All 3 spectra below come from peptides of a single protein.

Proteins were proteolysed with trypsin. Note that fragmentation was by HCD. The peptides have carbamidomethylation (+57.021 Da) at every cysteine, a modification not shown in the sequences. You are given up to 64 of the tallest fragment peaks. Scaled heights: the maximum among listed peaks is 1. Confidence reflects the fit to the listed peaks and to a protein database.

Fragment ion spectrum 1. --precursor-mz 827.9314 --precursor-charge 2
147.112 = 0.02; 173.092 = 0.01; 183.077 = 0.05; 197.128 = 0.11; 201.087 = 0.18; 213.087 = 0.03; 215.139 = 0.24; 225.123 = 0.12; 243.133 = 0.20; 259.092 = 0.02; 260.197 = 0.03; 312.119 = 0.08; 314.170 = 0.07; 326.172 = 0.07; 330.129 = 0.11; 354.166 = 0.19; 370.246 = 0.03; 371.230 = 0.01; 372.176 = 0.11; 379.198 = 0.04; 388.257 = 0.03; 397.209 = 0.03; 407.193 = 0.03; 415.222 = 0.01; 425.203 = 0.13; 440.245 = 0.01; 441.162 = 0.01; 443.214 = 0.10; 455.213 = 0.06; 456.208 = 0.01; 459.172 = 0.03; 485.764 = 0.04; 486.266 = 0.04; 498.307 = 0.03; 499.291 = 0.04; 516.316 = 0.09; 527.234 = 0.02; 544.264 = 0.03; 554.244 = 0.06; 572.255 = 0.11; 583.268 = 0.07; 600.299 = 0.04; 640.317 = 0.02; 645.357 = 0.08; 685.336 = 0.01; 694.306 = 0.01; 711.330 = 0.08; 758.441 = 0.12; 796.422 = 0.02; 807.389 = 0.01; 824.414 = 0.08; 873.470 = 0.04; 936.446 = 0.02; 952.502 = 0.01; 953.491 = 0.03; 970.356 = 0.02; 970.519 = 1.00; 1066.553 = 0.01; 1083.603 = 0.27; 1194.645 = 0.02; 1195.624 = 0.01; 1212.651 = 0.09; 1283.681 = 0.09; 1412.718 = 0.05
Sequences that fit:
1. ELEAELPDLEQQLK | 99%
Peak annotations:
147.112 = 0.02 <y1+>; 173.092 = 0.01 <EA-CO internal>; 183.077 = 0.05 <EA-H2O internal>; 197.128 = 0.11 <unknown>; 201.087 = 0.18 <EA internal>; 213.087 = 0.03 <PD internal>; 215.139 = 0.24 <a2+>; 225.123 = 0.12 <b2-H2O+>; 243.133 = 0.20 <b2+>; 259.092 = 0.02 <unknown>; 260.197 = 0.03 <y2+>; 312.119 = 0.08 <EAE-H2O internal>; 314.170 = 0.07 <LEA internal>; 326.172 = 0.07 <LPD internal>; 330.129 = 0.11 <EAE internal>; 354.166 = 0.19 <b3-H2O+>; 370.246 = 0.03 <y3-H2O+>; 371.230 = 0.01 <y3-NH3+>; 372.176 = 0.11 <b3+>; 379.198 = 0.04 <unknown>; 388.257 = 0.03 <y3+>; 397.209 = 0.03 <unknown>; 407.193 = 0.03 <unknown>; 415.222 = 0.01 <unknown>; 425.203 = 0.13 <b4-H2O+>; 440.245 = 0.01 <unknown>; 441.162 = 0.01 <unknown>; 443.214 = 0.10 <b4+>; 455.213 = 0.06 <ELPD internal>; 456.208 = 0.01 <unknown>; 459.172 = 0.03 <unknown>; 485.764 = 0.04 <y8++>; 486.266 = 0.04 <y8++ M+1>; 498.307 = 0.03 <y4-H2O+>; 499.291 = 0.04 <y4-NH3+>; 516.316 = 0.09 <y4+>; 527.234 = 0.02 <unknown>; 544.264 = 0.03 <a5+>; 554.244 = 0.06 <b5-H2O+>; 572.255 = 0.11 <b5+>; 583.268 = 0.07 <PDLEQ internal>; 600.299 = 0.04 <unknown>; 640.317 = 0.02 <unknown>; 645.357 = 0.08 <y5+>; 685.336 = 0.01 <b6+>; 694.306 = 0.01 <unknown>; 711.330 = 0.08 <PDLEQQ internal>; 758.441 = 0.12 <y6+>; 796.422 = 0.02 <unknown>; 807.389 = 0.01 <unknown>; 824.414 = 0.08 <unknown>; 873.470 = 0.04 <y7+>; 936.446 = 0.02 <unknown>; 952.502 = 0.01 <y8-H2O+>; 953.491 = 0.03 <y8-NH3+>; 970.356 = 0.02 <unknown>; 970.519 = 1.00 <y8+>; 1066.553 = 0.01 <unknown>; 1083.603 = 0.27 <y9+>; 1194.645 = 0.02 <y10-H2O+>; 1195.624 = 0.01 <y10-NH3+>; 1212.651 = 0.09 <y10+>; 1283.681 = 0.09 <y11+>; 1412.718 = 0.05 <y12+>

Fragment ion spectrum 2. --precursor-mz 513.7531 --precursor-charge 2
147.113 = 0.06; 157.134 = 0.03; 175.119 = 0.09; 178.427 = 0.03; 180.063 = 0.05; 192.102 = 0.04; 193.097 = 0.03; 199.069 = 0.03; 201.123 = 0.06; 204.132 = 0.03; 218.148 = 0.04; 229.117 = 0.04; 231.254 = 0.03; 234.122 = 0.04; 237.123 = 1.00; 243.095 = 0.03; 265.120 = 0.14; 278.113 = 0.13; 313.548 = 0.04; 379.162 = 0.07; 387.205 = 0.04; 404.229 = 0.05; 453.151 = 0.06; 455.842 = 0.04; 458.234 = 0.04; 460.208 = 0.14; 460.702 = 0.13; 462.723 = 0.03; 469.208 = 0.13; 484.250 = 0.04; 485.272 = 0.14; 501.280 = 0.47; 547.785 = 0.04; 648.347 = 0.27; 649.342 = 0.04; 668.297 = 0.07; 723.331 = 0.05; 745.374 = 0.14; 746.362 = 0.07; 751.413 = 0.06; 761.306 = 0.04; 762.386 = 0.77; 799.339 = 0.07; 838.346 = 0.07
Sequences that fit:
1. TYNFPQTR | 99%
Peak annotations:
147.113 = 0.06 <unknown>; 157.134 = 0.03 <unknown>; 175.119 = 0.09 <y1+>; 178.427 = 0.03 <unknown>; 180.063 = 0.05 <unknown>; 192.102 = 0.04 <unknown>; 193.097 = 0.03 <unknown>; 199.069 = 0.03 <unknown>; 201.123 = 0.06 <unknown>; 204.132 = 0.03 <unknown>; 218.148 = 0.04 <unknown>; 229.117 = 0.04 <unknown>; 231.254 = 0.03 <unknown>; 234.122 = 0.04 <unknown>; 237.123 = 1.00 <a2+>; 243.095 = 0.03 <unknown>; 265.120 = 0.14 <b2+>; 278.113 = 0.13 <YN internal>; 313.548 = 0.04 <unknown>; 379.162 = 0.07 <b3+>; 387.205 = 0.04 <y3-NH3+>; 404.229 = 0.05 <y3+>; 453.151 = 0.06 <unknown>; 455.842 = 0.04 <unknown>; 458.234 = 0.04 <unknown>; 460.208 = 0.14 <unknown>; 460.702 = 0.13 <unknown>; 462.723 = 0.03 <unknown>; 469.208 = 0.13 <unknown>; 484.250 = 0.04 <y4-NH3+>; 485.272 = 0.14 <unknown>; 501.280 = 0.47 <y4+>; 547.785 = 0.04 <unknown>; 648.347 = 0.27 <y5+>; 649.342 = 0.04 <unknown>; 668.297 = 0.07 <unknown>; 723.331 = 0.05 <unknown>; 745.374 = 0.14 <y6-NH3+>; 746.362 = 0.07 <unknown>; 751.413 = 0.06 <unknown>; 761.306 = 0.04 <unknown>; 762.386 = 0.77 <y6+>; 799.339 = 0.07 <unknown>; 838.346 = 0.07 <unknown>

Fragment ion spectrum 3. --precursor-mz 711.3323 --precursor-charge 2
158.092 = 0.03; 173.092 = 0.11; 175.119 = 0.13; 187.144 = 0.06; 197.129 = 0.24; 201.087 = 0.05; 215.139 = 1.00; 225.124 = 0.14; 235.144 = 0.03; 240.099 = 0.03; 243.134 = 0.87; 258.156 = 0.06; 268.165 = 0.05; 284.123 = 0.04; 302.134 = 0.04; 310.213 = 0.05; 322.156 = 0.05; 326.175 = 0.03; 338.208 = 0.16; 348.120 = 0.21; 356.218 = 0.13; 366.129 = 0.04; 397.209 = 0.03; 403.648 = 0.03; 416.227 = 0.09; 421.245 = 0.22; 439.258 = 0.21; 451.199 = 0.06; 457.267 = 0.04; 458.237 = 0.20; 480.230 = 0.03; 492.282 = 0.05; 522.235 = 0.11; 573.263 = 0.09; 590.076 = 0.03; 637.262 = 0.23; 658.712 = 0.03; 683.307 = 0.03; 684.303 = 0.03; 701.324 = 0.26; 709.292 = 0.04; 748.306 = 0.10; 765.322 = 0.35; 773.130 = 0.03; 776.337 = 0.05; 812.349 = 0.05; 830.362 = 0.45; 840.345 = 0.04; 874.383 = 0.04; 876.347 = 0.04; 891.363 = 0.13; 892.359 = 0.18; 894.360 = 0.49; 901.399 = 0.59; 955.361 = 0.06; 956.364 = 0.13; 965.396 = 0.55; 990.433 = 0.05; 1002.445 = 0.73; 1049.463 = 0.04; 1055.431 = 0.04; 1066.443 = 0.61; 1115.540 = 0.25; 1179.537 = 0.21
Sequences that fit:
1. ELLTAEQDAEM[Oxidation]R | 99%
Peak annotations:
158.092 = 0.03 <y1-NH3+>; 173.092 = 0.11 <TA internal>; 175.119 = 0.13 <y1+>; 187.144 = 0.06 <unknown>; 197.129 = 0.24 <unknown>; 201.087 = 0.05 <AE internal>; 215.139 = 1.00 <a2+>; 225.124 = 0.14 <b2-H2O+>; 235.144 = 0.03 <unknown>; 240.099 = 0.03 <unknown>; 243.134 = 0.87 <b2+>; 258.156 = 0.06 <y2-CH4SO+>; 268.165 = 0.05 <unknown>; 284.123 = 0.04 <TAE-H2O internal>; 302.134 = 0.04 <TAE internal>; 310.213 = 0.05 <unknown>; 322.156 = 0.05 <y2+>; 326.175 = 0.03 <unknown>; 338.208 = 0.16 <b3-H2O+>; 348.120 = 0.21 <unknown>; 356.218 = 0.13 <b3+>; 366.129 = 0.04 <unknown>; 397.209 = 0.03 <unknown>; 403.648 = 0.03 <unknown>; 416.227 = 0.09 <unknown>; 421.245 = 0.22 <unknown>; 439.258 = 0.21 <b4-H2O+>; 451.199 = 0.06 <y3+>; 457.267 = 0.04 <b4+>; 458.237 = 0.20 <y4-CH4SO+>; 480.230 = 0.03 <unknown>; 492.282 = 0.05 <unknown>; 522.235 = 0.11 <y4+>; 573.263 = 0.09 <y5-CH4SO+>; 590.076 = 0.03 <unknown>; 637.262 = 0.23 <y5+>; 658.712 = 0.03 <unknown>; 683.307 = 0.03 <unknown>; 684.303 = 0.03 <unknown>; 701.324 = 0.26 <y6-CH4SO+>; 709.292 = 0.04 <unknown>; 748.306 = 0.10 <y6-NH3+>; 765.322 = 0.35 <y6+>; 773.130 = 0.03 <unknown>; 776.337 = 0.05 <unknown>; 812.349 = 0.05 <unknown>; 830.362 = 0.45 <y7-CH4SO+>; 840.345 = 0.04 <unknown>; 874.383 = 0.04 <unknown>; 876.347 = 0.04 <y7-H2O+>; 891.363 = 0.13 <unknown>; 892.359 = 0.18 <unknown>; 894.360 = 0.49 <y7+>; 901.399 = 0.59 <y8-CH4SO+>; 955.361 = 0.06 <unknown>; 956.364 = 0.13 <unknown>; 965.396 = 0.55 <y8+>; 990.433 = 0.05 <unknown>; 1002.445 = 0.73 <y9-CH4SO+>; 1049.463 = 0.04 <unknown>; 1055.431 = 0.04 <unknown>; 1066.443 = 0.61 <y9+>; 1115.540 = 0.25 <y10-CH4SO+>; 1179.537 = 0.21 <y10+>

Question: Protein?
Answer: Peptide chain release factor 1 (prfA, Q6MRK9, Bdellovibrio bacteriovorus).

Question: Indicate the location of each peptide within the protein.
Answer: ELLTAEQDAEMR (63-74), ELEAELPDLEQQLK (83-96), TYNFPQTR (307-314).

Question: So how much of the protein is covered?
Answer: Residues covered: 34; residues in the protein: 357; coverage: 10%.